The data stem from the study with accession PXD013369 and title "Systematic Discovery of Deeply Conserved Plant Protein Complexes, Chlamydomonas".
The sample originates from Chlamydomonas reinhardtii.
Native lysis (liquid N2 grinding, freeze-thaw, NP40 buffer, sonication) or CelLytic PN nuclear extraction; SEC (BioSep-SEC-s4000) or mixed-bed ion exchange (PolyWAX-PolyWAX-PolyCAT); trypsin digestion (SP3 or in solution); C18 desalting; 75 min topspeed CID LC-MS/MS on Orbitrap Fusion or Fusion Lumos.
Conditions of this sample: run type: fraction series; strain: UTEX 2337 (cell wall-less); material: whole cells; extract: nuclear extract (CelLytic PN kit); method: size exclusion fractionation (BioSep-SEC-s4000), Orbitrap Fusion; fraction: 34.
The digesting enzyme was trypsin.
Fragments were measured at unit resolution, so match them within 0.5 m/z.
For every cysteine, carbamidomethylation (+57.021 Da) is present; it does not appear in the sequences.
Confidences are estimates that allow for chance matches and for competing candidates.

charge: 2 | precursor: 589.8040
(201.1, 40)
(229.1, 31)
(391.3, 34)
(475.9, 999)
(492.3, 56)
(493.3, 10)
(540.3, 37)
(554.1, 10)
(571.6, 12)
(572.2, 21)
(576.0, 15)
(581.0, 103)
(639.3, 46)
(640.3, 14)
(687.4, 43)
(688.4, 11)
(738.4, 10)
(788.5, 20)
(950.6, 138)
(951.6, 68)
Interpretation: DLPDVFTPFK, 99%
Modified residues: none
Elemental formula: C57H83N11O16
Calculated mass: 1177.6019 Da
Mass error: -7.2 ppm
Matched intensity: 97%
Cleavages seen: 5 of 9
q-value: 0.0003
Organism: Chlamydomonas reinhardtii
Observed mass: 1177.593 Da
Peaks accounted for:
m/z 201.1: a2
m/z 229.1: b2
m/z 391.3: y3
m/z 475.9: y8++
m/z 492.3: y4
m/z 493.3: y4 13C
m/z 540.3: b5
m/z 581.0: p-H2O++
m/z 639.3: y5
m/z 640.3: y5 13C
m/z 687.4: b6
m/z 688.4: b6 13C
m/z 738.4: y6
m/z 788.5: b7
m/z 950.6: y8
m/z 951.6: y8 13C